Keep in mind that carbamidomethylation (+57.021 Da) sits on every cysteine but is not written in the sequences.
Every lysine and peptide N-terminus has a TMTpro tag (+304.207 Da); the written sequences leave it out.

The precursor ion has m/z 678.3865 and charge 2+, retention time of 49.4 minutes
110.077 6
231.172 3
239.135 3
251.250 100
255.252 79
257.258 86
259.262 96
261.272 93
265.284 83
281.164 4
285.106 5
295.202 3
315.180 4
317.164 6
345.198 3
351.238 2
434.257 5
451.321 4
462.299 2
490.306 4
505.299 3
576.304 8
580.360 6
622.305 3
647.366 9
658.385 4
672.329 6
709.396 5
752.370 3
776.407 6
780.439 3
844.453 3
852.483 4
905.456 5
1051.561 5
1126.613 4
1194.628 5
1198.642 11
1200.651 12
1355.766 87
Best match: EAAAEEK - 90%
Molecular formula: C46[13C]14H100N10[15N]4O20; Precursor error: -0.4 ppm; Bonds covered: 6 of 6; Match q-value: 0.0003; Neutral mass: 1354.758 Da
Ion assignments: 434.26 (b1+) | 451.32 (y1+) | 505.30 (b2+) | 580.36 (y2+) | 647.37 (b4+) | 709.40 (y3+) | 776.41 (b5+) | 780.44 (y4+) | 905.46 (b6+) | 1355.77 (precursor+)

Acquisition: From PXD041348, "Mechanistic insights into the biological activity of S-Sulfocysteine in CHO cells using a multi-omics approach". Species of origin: Cricetulus griseus. The protease used was trypsin. MS used: timsTOF Pro.